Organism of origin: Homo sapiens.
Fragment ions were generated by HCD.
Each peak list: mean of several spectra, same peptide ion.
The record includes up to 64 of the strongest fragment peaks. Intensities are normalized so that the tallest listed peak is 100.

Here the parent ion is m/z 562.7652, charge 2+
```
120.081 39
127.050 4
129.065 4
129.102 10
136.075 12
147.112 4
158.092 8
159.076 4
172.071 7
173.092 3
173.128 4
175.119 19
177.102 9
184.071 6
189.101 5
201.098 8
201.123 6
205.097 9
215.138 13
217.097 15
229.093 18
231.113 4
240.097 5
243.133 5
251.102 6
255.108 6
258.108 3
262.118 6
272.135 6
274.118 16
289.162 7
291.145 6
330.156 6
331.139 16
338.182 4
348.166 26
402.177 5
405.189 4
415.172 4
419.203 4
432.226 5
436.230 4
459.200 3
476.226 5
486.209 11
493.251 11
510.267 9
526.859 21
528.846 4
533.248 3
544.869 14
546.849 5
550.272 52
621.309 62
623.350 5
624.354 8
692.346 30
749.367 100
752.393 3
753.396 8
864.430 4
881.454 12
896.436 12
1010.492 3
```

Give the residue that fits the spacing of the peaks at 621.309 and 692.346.
The peaks are 71.037 apart, matching alanine (A) with residue mass 71.037.

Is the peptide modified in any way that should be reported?
None to report.

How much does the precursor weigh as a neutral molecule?
The value is 1123.516 Da, the product of (m/z − 1.00728) and 2.

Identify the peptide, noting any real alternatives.
GGGGFGAAGGFGGR (almost certain)

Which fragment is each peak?
120.081 imm(F)
129.065 internal-GA
158.092 y1-17
172.071 b3
175.119 y1
177.102 internal-GF-28
201.098 a4
205.097 internal-GF
229.093 b4
262.118 internal-GGF
272.135 y3-17
289.162 y3
415.172 b6-18
419.203 y4-17
436.230 y4
476.226 y5-17
486.209 b7-18
493.251 y5
533.248 y6-17
550.272 y6
621.309 y7
692.346 y8
749.367 y9
896.436 y10

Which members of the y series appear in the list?
y1, y3, y4, y5, y6, y7, y8, y9 and y10.

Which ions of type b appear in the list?
b3 and b4.